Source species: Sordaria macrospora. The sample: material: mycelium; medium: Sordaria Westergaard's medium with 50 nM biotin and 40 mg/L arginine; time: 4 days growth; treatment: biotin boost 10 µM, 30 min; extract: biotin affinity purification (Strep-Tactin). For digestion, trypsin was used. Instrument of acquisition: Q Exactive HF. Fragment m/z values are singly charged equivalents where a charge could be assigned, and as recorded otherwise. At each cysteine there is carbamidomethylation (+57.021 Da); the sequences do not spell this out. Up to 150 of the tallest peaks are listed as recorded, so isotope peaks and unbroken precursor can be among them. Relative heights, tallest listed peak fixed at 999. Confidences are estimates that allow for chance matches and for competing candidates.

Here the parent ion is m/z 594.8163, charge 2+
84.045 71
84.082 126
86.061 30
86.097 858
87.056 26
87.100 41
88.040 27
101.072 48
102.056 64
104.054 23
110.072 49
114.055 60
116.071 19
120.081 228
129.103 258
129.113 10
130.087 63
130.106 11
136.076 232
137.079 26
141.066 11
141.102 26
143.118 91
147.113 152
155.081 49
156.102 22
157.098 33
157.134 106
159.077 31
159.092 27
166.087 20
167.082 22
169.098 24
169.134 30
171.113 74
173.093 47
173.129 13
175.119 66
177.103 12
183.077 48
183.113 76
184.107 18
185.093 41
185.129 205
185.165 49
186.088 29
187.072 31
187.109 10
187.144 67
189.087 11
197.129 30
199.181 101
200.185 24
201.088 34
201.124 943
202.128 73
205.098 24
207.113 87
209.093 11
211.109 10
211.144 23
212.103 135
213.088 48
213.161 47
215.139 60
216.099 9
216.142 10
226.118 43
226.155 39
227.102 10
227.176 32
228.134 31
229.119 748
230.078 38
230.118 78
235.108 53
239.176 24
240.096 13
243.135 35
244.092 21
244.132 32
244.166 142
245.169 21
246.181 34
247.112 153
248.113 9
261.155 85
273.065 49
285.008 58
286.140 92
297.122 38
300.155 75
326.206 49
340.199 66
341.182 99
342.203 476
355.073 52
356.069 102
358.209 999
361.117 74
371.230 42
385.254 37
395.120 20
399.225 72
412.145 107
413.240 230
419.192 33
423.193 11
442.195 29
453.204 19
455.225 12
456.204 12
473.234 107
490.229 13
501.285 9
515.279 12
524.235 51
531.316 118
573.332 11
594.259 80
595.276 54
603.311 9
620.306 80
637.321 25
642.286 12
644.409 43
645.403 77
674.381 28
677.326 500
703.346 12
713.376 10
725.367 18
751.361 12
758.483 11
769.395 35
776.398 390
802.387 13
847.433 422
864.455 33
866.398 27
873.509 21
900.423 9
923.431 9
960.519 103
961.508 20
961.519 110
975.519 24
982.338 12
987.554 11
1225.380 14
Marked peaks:
147.113 → y1
261.155 → y2
358.209 → y3
473.234 → y4
620.306 → y5
677.326 → y6
776.398 → y7
847.433 → y8
960.519 → y9
229.119 → b2
342.203 → b3
413.240 → b4
129.103 → y1-H2O
130.087 → y1-NH3
244.132 → y2-NH3
340.199 → y3-H2O
341.182 → y3-NH3
455.225 → y4-H2O
211.109 → b2-H2O
88.040 → a1
201.124 → a2
143.118 → int. AV-CO
157.098 → int. VG
157.134 → int. IA-CO
171.113 → int. AV
177.103 → int. GF-CO
184.107 → int. PN-CO
185.093 → int. DP-CO
185.129 → int. IA
199.181 → int. II-CO
205.098 → int. GF
212.103 → int. PN
213.088 → int. DP
227.176 → int. II
228.134 → int. AVG
419.192 → int. VGFD
84.082 → immonium K-NH3
86.097 → immonium L/I
87.056 → immonium N
120.081 → immonium F
87.100 → immonium L/I isotope
130.106 → y1-H2O isotope
200.185 → int. II-CO isotope
202.128 → a2 isotope
961.519 → y9 isotope
Hits:
* DIIAVGFDPNK: confident
PTMs: none
Formula: C54H85N13O17
Calculated mass: 1187.6186 Da
Mass error: -0.5 ppm
Source protein: Tryptophan--tRNA ligase, cytoplasmic (SMACR_06611, A0A8S8ZID7)
Position in protein: 171-181
Organism: Sordaria macrospora
Neutral mass: 1187.618 Da